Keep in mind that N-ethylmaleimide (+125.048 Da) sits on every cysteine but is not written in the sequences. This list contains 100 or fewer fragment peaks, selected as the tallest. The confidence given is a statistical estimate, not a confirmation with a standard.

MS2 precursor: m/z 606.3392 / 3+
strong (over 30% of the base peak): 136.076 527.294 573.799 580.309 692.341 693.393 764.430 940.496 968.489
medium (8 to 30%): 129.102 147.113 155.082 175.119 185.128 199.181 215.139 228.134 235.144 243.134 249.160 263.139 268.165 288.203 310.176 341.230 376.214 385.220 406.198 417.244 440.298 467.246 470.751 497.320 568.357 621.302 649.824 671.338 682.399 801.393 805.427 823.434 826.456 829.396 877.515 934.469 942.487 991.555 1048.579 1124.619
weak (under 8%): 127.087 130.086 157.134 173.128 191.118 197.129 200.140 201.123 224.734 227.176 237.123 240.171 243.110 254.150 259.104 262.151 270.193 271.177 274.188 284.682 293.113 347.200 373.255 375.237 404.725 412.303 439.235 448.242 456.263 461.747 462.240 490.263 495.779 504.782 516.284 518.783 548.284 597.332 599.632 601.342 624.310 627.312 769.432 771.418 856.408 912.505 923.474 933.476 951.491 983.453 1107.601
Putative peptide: RIAVGANSGNLAIYELR
Conf.: 0.99
Runners-up: none
Theoretical neutral mass: 1815.9955 Da | Intensity explained: 59% | From protein: Rabconnectin-3B, isoform A (Rbcn-3B, Q9W543) | Position in protein: 1409-1425 | Organism: Drosophila melanogaster | Measured neutral mass: 1815.996 Da | Residues the ladder does not order: R1-I2
Peak assignments:
y1: 175.119
y2: 288.203
y3: 417.244
y4: 580.309
y5: 693.393
y5(2+): 347.200
y6: 764.430
y7: 877.515
y8: 991.555
y9: 1048.579
b2: 270.193
b3: 341.230
b4: 440.298
b5: 497.320
b6: 568.357
b6(2+): 284.682
b7: 682.399
b8: 769.432
b8(2+): 385.220
b9: 826.456
b10: 940.496
b10(2+): 470.751
b11(2+): 527.294
b12: 1124.619
y2-NH3: 271.177
y9-NH3(2+): 516.284
b2-NH3(2+): 127.087
b8-H2O(2+): 376.214
b9-H2O(2+): 404.725
b10-NH3: 923.474
b10-H2O(2+): 461.747
b10-NH3(2+): 462.240
b11-NH3(2+): 518.783
b12-NH3: 1107.601
a4: 412.303
a10: 912.505
internal-IA-CO: 157.134
internal-IA: 185.128
internal-NL-CO: 200.140
internal-EL-CO: 215.139
internal-NL: 228.134
internal-GAN: 243.110
internal-EL: 243.134
internal-NSG: 259.104
internal-YE: 293.113
internal-IYE: 406.198
Imm-Y: 136.076

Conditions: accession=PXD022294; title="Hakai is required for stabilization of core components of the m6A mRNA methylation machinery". Biological source: Drosophila melanogaster. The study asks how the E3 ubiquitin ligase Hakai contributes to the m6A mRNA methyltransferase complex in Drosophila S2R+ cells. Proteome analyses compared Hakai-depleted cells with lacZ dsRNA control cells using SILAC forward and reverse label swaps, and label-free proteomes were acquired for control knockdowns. The sample: strain: S2R+; material: cells; genotype: control knockdown (lacZ dsRNA). Digestion enzyme: trypsin. MS instrument: Q Exactive Plus | fragmentation: HCD.